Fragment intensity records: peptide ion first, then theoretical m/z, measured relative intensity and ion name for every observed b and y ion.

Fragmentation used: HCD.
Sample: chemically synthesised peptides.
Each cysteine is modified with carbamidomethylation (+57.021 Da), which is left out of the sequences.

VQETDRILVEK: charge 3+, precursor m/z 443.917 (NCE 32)
147.1128 719 y1
228.1343 247 b2
276.1554 483 y2
375.2238 225 y3
379.2502 90 y6++
436.7636 45 y7++
478.2640 34 b8++
487.2875 292 y8++
488.3079 157 y4
551.8088 999 y9++
601.3920 34 y5
615.8381 494 y10++
757.4930 67 y6
872.5200 79 y7
955.5208 247 b8
973.5677 180 y8

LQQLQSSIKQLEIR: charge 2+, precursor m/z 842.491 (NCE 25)
175.1190 140 y1
242.1499 390 b2
288.2030 480 y2
370.2085 490 b3
417.2456 140 y3
483.2926 250 b4
530.3297 200 y4
611.3511 130 b5
657.8906 170 y11++
658.3882 430 y5
698.3832 50 b6
721.9199 999 y12++
785.9492 230 y13++
786.4832 400 y6
898.4993 130 b8
899.5673 130 y7
986.5993 250 y8
1026.5942 40 b9
1073.6313 559 y9
1154.6528 110 b10
1201.6899 569 y10
1267.7368 50 b11
1314.7739 310 y11
1396.7794 230 b12
1442.8325 190 y12
1509.8635 40 b13

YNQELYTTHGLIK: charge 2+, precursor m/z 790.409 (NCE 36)
147.1128 519 y1
260.1969 350 y2
278.1135 999 b2
373.2809 100 y3
385.2320 30 y7++
406.1721 430 b3
430.3024 879 y4
466.7636 50 y8++
523.3057 30 y9++
535.2147 250 b4
567.3613 829 y5
604.2725 10 b10++
648.2988 80 b5
668.4090 509 y6
717.3566 40 b12++
769.4567 799 y7
912.4098 40 b7
932.5200 919 y8
1045.6040 599 y9
1174.6466 330 y10
1207.5378 50 b10
1302.7052 100 y11
1320.6219 30 b11

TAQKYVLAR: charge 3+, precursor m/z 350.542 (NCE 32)
173.0921 170 b2
175.1190 509 y1
180.1237 20 y3++
246.1561 470 y2
301.1506 40 b3
359.2401 999 y3
375.2371 60 y6++
429.2456 40 b4
458.3085 579 y4
474.7849 20 y8++
592.3090 100 b5
621.3719 789 y5
691.3774 10 b6
749.4669 250 y6

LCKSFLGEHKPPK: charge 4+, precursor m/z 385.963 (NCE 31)
147.1128 280 y1
171.1128 80 y3++
244.1656 450 y2
245.1281 20 b4++
274.1220 70 b2
303.6897 200 y5++
318.6623 10 b5++
341.2183 999 y3
368.2110 30 y6++
396.7218 300 y7++
402.2169 10 b3
423.2434 20 y11+++
433.2289 100 b11+++
453.2638 160 y8++
465.5798 30 b12+++
469.3133 180 y4
476.5870 220 y12+++
489.2490 130 b4
526.7980 70 y9++
570.3140 210 y10++
606.3722 80 y5
634.3615 30 y11++
636.3174 80 b5
735.4148 30 y6
792.4363 120 y7
905.5203 30 y8

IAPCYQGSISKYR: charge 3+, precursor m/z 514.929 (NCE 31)
175.1190 73 y1
185.1284 280 b2
277.1583 61 y4++
333.7003 37 y5++
338.1823 110 y2
405.7271 12 y7++
466.2773 110 y3
469.7563 73 y8++
551.2880 219 y9++
553.3093 500 y4
631.3033 500 y10++
666.3933 110 y5
679.8297 999 y11++
715.3483 98 y12++
753.4254 85 y6
810.4468 378 y7
938.5054 231 y8
1101.5687 280 y9
1261.5994 85 y10

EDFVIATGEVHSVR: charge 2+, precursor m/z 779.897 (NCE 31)
175.1190 70 y1
245.0768 430 b2
274.1874 20 y2
361.2194 100 y3
392.1452 789 b3
442.7329 50 y8++
478.2514 50 y9++
491.2137 340 b4
498.2783 110 y4
534.7935 70 y10++
584.3276 30 y11++
597.3467 90 y5
604.2977 60 b5
657.8619 20 y12++
675.3348 30 b6
726.3893 50 y6
776.3825 10 b7
783.4108 390 y7
884.4584 539 y8
955.4955 999 y9
1068.5796 679 y10
1167.6481 90 y11

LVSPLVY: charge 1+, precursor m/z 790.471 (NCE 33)
182.0812 80 y1
213.1598 380 b2
281.1496 490 y2
300.1918 260 b3
394.2336 40 y3
397.2445 999 b4
491.2864 989 y4
510.3286 689 b5
578.3184 230 y5
609.3970 240 b6

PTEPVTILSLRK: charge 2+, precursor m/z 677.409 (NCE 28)
147.1128 60 y1
199.1077 190 b2
303.2139 20 y2
328.1503 380 b3
416.2980 20 y3
425.2031 30 b4
503.3300 90 y4
513.8372 300 y9++
524.2715 60 b5
578.3585 220 y10++
604.3559 70 b11++
616.4141 170 y5
625.3192 30 b6
628.8823 120 y11++
729.4981 110 y6
738.4033 30 b7
830.5458 200 y7
929.6143 70 y8
938.5193 50 b9
1026.6670 999 y9
1155.7096 190 y10
1256.7573 100 y11

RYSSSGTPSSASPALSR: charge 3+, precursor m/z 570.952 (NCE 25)
262.1510 20 y2
272.1661 170 y5++
315.6821 90 y6++
370.1721 80 b7++
375.2350 20 y3
418.6985 70 b8++
446.2722 40 y4
462.2145 50 b9++
486.7591 939 y10++
494.2358 10 b4
505.7305 20 b10++
537.2829 20 y11++
541.2491 40 b11++
543.3250 619 y5
581.2678 40 b5
584.7651 80 b12++
630.3569 410 y6
638.2892 140 b6
701.3940 200 y7
739.3369 999 b7
788.4261 210 y8
875.4581 140 y9
923.4218 50 b9
972.5109 130 y10
1010.4537 30 b10
1081.4908 30 b11
1168.5229 30 b12

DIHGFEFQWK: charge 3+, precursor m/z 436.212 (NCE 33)
147.1128 480 y1
229.1183 30 b2
304.6632 50 y4++
333.1921 999 y2
350.1585 30 b6++
366.1772 440 b3
423.1987 749 b4
461.2507 250 y3
539.7589 40 y8++
570.2671 509 b5
608.3191 529 y4
699.3097 480 b6
737.3617 70 y5
846.3781 30 b7
941.4516 40 y7